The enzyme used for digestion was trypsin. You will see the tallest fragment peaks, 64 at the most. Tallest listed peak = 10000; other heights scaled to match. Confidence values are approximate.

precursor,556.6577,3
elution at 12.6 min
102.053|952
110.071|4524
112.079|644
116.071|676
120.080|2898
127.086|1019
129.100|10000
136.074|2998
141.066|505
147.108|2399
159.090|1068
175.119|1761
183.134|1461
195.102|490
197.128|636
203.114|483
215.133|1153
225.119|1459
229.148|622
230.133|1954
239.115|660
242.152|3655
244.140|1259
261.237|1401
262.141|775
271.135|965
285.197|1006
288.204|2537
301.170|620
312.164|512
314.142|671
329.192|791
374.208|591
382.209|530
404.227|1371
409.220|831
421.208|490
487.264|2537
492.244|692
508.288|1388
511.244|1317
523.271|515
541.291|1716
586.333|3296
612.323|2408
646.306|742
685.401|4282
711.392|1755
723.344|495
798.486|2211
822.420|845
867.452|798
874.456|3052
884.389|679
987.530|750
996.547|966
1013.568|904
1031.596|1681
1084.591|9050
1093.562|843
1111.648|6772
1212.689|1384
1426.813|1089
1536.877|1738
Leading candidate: IQITKPIYVAHTAGR [0.99]
Elemental formula: C76H126N22O20; Theoretical neutral mass: 1666.9519 Da; Error: -0.4 ppm; Bond coverage: 10 of 14; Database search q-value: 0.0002; Termini: one end was not made by the enzyme; Residues whose order the peaks leave open: I1-Q2, I3-T4, T12-G14
Fragment matches:
110.071 → imm H
136.074 → imm Y
175.119 → y1
242.152 → b2
262.141 → y5-H2O++
374.208 → int. PIY
404.227 → y4
409.220 → int. VAHT
523.271 → y5-H2O
541.291 → y5
612.323 → y6
711.392 → y7
874.456 → y8
987.530 → y9
1084.591 → y10
1212.689 → y11
1426.813 → y13
1536.877 → y14-H2O